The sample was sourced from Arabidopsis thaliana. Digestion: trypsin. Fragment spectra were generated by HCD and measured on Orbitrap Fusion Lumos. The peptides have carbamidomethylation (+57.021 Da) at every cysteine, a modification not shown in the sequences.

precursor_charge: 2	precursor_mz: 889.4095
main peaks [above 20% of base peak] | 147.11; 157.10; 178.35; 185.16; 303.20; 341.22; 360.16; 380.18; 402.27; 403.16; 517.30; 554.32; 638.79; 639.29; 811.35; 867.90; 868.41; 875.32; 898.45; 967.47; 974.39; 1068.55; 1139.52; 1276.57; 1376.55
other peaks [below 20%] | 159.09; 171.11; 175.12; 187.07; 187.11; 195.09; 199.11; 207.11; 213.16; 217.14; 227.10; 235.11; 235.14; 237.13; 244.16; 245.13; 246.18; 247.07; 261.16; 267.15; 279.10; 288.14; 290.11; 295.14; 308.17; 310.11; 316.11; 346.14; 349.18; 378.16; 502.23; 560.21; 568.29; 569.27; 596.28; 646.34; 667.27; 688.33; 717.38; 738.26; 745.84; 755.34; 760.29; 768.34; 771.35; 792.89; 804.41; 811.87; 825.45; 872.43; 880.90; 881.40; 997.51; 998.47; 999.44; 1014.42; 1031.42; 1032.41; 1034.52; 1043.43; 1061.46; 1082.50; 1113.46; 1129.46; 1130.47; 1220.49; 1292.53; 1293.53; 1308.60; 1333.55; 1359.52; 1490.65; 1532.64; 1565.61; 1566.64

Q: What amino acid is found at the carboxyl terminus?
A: K (lysine).

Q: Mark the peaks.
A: y1 +K = 147.11, y2 +V = 246.18, y3 +G = 303.20, y4 +V = 402.27, y5 +D = 517.30, y6 +E = 646.34, y7 +A = 717.38, y8 +S = 804.41, y9 +Y = 967.47, y10 +D = 1082.50, y11 +G = 1139.52, y12 +H = 1276.57, y12++ = 638.79, y13++ +V = 688.33, y14 +D = 1490.65, y14++ = 745.84, b1 +[+43.0058]-L = 157.10, b2 +M = 288.14, b3 +D = 403.16, b4 +V = 502.23, b5 +H = 639.29, b7 +GD = 811.35, b8 +Y = 974.39, b12 = 1376.55, b14 +VG = 1532.64, b9-H2O = 1043.43, parent-NH3++ = 880.90, internal-HG = 195.09, internal-VH = 237.13, internal-MD = 247.07, internal-DY = 279.10, internal-HGD = 310.11, internal-AED = 316.11, internal-MDV = 346.14, parent-NH3++ 13C = 881.40

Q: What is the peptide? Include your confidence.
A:
- [+43.0058]-LMDVHGDYSAEDVGVK (highly likely)